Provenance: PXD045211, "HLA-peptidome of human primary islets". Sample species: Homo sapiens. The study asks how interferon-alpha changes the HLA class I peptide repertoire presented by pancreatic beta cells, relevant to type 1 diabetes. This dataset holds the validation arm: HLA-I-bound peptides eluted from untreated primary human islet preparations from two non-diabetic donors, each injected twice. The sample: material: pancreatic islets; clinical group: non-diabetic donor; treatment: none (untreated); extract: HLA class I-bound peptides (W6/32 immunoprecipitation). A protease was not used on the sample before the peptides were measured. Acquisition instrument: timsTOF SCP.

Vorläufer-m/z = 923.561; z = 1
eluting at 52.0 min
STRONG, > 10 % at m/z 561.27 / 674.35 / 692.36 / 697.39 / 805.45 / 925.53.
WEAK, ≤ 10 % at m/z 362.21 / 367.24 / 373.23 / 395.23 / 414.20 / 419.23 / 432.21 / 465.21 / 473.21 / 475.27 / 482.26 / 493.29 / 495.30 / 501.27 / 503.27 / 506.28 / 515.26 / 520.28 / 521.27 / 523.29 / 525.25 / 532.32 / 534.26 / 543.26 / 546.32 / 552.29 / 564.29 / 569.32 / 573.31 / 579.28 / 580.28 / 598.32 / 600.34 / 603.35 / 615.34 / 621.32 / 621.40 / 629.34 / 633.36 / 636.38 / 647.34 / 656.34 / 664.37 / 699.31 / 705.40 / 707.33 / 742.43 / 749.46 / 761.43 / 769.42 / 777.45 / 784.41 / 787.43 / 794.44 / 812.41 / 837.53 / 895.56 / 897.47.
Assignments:
600.34 → y6
697.39 → y7
621.40 → b6
749.46 → b7
395.23 → IPPS internal
523.29 → PPSLQ internal
Proposed peptides:
* LIPPSLQGV, fairly confident
Share of listed intensity explained: 35% | Cleavages seen: 4 of 8 | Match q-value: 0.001 | Protein: Patatin-like phospholipase domain-containing protein 2 (PNPLA2, Q96AD5) | Observed mass: 922.554 Da | Order taken from the database: P4-L6, G8-V9